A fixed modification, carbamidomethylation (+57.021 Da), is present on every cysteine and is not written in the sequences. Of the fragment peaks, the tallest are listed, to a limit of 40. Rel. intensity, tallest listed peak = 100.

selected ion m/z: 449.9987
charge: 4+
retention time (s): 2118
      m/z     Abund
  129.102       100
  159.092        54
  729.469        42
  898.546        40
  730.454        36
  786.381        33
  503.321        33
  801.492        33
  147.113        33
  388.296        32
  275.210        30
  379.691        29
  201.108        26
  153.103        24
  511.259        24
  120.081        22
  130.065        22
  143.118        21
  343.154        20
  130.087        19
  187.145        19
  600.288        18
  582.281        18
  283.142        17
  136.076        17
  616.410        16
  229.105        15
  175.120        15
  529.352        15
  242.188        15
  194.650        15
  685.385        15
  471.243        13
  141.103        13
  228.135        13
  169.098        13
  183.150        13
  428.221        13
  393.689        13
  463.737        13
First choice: LPMNKEWPANLDLKK
Confidence: 0.99
Modified residues: none | Chemical formula: C82H133N21O22S | Monoisotopic mass: 1795.9655 Da | Error: +0.1 ppm | Explained intensity: 54% | Bonds covered: 8 of 14 | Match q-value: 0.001 | Protein: Carbamoyl-phosphate synthase [ammonia], mitochondrial (Cps1, Q8C196) | Measured neutral mass: 1795.966 Da | Order not shown by the fragments: L1-W7
Explained peaks:
ion	m/z
y1-H2O	129.102
y1-NH3	130.087
y1	147.113
immonium W	159.092
a2	183.150
y3(2+)	194.650
y2	275.210
PAN internal	283.142
y3	388.296
PMNK internal	471.243
y4	503.321
PANLD internal	511.259
PMNKE internal	600.288
y5	616.410
y6	730.454
y7	801.492
y8	898.546

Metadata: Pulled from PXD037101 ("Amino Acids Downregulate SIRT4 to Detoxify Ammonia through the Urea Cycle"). The sample is from Mus musculus. FASP digestion with trypsin, immunoaffinity enrichment of carbamyl-lysine peptides with a pan-anti-carbamyl lysine antibody, desalting; nanoLC C18 reversed-phase on an Orbitrap Fusion Lumos, data-dependent acquisition with HCD fragmentation. Recorded for this sample: material: liver; extract: carbamyl-lysine peptide immunoenrichment. Digestion: trypsin. Instrument: Orbitrap Fusion Lumos, HCD.